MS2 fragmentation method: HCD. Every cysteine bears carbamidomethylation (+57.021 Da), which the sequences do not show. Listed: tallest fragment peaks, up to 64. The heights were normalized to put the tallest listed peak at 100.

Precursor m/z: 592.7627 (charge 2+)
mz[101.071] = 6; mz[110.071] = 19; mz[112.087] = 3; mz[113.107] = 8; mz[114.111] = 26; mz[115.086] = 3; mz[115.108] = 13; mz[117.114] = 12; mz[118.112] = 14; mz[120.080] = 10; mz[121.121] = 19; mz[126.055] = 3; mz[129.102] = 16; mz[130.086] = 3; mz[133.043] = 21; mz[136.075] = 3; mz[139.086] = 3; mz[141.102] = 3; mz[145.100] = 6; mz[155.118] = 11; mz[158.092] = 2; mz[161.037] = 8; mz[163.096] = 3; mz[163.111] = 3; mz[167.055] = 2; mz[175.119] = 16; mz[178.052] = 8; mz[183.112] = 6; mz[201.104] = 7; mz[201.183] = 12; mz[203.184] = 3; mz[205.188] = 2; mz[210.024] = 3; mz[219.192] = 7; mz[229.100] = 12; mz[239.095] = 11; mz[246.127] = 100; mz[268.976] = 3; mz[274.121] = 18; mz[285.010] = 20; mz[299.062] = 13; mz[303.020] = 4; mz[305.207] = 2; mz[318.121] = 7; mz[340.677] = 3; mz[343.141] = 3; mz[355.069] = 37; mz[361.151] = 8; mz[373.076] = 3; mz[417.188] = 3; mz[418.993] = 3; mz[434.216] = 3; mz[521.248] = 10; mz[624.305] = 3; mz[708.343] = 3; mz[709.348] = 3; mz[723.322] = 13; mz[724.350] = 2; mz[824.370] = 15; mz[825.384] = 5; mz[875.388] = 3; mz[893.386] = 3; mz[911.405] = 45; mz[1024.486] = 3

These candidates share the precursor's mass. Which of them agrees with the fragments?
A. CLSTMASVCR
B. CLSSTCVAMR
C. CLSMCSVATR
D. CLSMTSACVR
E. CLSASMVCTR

Answer: A (CLSTMASVCR). Matched b and y fragment ions: 9 for A, 6 for B, 6 for C, 7 for D and 6 for E.

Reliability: high, 99%
Interpreted peaks: [(112.09, "immonium R-NH3"), (133.04, "a1"), (158.09, "y1-NH3"), (175.12, "y1"), (246.13, "a2"), (274.12, "b2"), (318.12, "y2-NH3"), (343.14, "b3-H2O"), (361.15, "b3"), (417.19, "y3-NH3"), (434.22, "y3"), (521.25, "y4"), (723.32, "y6"), (824.37, "y7"), (893.39, "y8-H2O"), (911.41, "y8"), (1024.49, "y9")]